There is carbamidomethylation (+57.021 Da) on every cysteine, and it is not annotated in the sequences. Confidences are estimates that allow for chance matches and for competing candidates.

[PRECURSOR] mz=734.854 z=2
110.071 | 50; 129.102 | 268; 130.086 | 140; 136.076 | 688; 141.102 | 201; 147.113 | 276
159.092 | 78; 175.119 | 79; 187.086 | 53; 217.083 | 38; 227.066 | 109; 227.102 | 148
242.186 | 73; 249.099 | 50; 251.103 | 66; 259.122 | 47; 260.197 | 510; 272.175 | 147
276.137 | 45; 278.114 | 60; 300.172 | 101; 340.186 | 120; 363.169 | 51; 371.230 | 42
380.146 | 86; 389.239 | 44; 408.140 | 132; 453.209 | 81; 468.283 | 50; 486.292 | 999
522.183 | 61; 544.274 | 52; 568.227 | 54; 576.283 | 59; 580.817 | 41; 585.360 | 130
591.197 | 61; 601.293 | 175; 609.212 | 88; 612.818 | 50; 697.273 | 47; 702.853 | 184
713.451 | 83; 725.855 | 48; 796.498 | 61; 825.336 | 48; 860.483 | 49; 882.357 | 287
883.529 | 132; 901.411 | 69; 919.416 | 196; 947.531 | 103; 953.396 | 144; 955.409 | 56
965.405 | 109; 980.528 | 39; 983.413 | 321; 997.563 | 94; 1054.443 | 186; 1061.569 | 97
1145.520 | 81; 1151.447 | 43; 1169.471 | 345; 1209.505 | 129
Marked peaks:
129.102	y1-H2O
130.086	y1-NH3
136.076	imm. Y
147.113	y1
217.083	a2
227.066	b2-H2O
227.102	internal PE
242.186	y2-H2O
260.197	y2
276.137	internal M[+15.9949]K
278.114	internal YN
340.186	internal PEL
363.169	internal SM[+15.9949]K
371.230	y3-H2O
380.146	a3
389.239	y3
408.140	b3
468.283	y4-H2O
486.292	y4
522.183	b4
580.817	y10-CH4SO²⁺
585.360	y5
609.212	b5
612.818	y10²⁺
702.853	precursor-CH4SO²⁺
713.451	y6
796.498	y7-CH4SO
860.483	y7
883.529	y8-CH4SO
919.416	b8-CH4SO
947.531	y8
965.405	b8-H2O
983.413	b8
997.563	y9-CH4SO
1061.569	y9
1209.505	b10
ID: [+42.0106]-SDYNSM[+15.9949]KVPELK
Confidence in the match: confident, 99%
Elemental formula: C63H101N15O23S; Intensity explained: 68%; Backbone bonds with an ion: 10 of 11; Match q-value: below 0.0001; Source protein: SAP domain-containing protein (SMACR_12594, A0A8S8ZLL0); Residues: 2-13; Taxon: Sordaria macrospora; Neutral mass: 1467.693 Da

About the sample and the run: Sample source (organism): Sordaria macrospora. Experimental condition: strain: R19027 (wild type); genotype: wild type; genome: PRJNA391581; material: mycelium; time: 7 days; medium: BMM liquid medium; method: trypsin digestion, pH 8. Proteins were digested with trypsin.